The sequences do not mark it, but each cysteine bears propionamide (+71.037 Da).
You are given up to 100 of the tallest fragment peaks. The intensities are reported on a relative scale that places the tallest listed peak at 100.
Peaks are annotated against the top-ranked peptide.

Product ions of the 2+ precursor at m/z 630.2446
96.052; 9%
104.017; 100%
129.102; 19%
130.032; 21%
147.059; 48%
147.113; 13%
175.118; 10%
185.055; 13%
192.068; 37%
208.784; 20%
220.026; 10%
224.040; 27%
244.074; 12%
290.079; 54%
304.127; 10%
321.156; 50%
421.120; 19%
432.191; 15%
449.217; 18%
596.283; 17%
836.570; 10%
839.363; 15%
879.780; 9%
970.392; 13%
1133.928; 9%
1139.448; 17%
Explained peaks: [(129.102, "y1-18"), (147.059, "a1"), (147.113, "y1"), (290.079, "b2"), (304.127, "y2-17"), (321.156, "y2"), (421.120, "b3"), (432.191, "y3-17"), (449.217, "y3"), (596.283, "y4"), (839.363, "y6")]
ID: CDMDQFQCK (0.99)
Calculated monoisotopic mass: 1258.4781 Da
Precursor error: -2.7 ppm
Taxon: Mus musculus
Measured neutral mass: 1258.475 Da
Residues whose order the peaks leave open: C1-D2, D4-Q5

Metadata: Sample source (organism): Mus musculus. Conditions of this sample: strain: NIH-3T3; material: fibroblast cells; treatment: retroviral transduction of ARHGAP36-LAP; time: 24 hours after transduction; medium: DMEM with 10% calf serum; extract: LAP tandem affinity purification (anti-GFP and S-protein beads), on-bead digest. Digestion was done with trypsin.